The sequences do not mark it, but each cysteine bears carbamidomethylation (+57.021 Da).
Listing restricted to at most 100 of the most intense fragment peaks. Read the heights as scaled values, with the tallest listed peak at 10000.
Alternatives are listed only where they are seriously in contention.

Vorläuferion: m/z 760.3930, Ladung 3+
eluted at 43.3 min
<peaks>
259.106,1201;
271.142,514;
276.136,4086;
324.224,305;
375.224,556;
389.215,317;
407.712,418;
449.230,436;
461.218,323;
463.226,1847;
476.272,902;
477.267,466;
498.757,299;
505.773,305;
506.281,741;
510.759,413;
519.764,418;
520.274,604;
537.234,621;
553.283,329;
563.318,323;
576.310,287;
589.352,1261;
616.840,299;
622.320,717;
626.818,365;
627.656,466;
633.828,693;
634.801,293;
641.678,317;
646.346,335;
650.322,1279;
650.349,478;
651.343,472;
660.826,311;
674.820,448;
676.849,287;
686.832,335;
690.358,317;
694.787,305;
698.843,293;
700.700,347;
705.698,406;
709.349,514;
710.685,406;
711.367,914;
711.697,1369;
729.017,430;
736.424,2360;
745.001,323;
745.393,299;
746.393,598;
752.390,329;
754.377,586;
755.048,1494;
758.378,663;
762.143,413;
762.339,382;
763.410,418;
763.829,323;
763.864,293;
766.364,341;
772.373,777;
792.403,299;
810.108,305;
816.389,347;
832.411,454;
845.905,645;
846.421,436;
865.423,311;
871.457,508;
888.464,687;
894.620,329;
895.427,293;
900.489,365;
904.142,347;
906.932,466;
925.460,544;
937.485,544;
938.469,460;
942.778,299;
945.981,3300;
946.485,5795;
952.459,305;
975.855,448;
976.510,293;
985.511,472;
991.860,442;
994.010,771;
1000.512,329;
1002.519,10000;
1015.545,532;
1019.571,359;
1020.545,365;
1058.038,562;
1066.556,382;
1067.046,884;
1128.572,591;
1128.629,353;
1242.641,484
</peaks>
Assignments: 375.224 = y3, 476.272 = y4, 589.352 = y5, 736.424 = y6, 1128.572 = y9, 888.464 = y15^2, 945.981 = y16^2, 1002.519 = y17^2, 1066.556 = y18^2, 711.367 = y18^3, 276.136 = b2, 389.215 = b3, 925.460 = b8, 463.226 = b8^2, 519.764 = b9^2, 576.310 = b10^2, 633.828 = b11^2, 772.373 = b13^2, 845.905 = b14^2, 1067.046 = b18^2, 498.757 = y8-NH3^2, 937.485 = y16-NH3^2, 994.010 = y17-NH3^2, 259.106 = b2-NH3, 1020.545 = b9-H2O, 510.759 = b9-H2O^2, 763.864 = b13-NH3^2, 1058.038 = b18-H2O^2, 754.377 = precursor-H2O^3, 711.697 = y18^3 iso1, 946.485 = y16^2 iso1
Best match: FQIN[Deamidated]GNHLILDNYFLTDIK - 95%
PTMs: deamidation on N4 | Mass error: -2.7 ppm | Share of listed intensity explained: 60% | Backbone bonds with an ion: 13 of 18 | Order not fixed by the main ion series: G5-L8, N12-Y13, D17-I18

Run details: This sample is of Flavobacterium sp. F52 origin. The sample: strain: DSM2064 (UW101); material: whole cells; medium: minimal A medium with glucose. Proteins were proteolysed with trypsin. Which instrument? Orbitrap Fusion.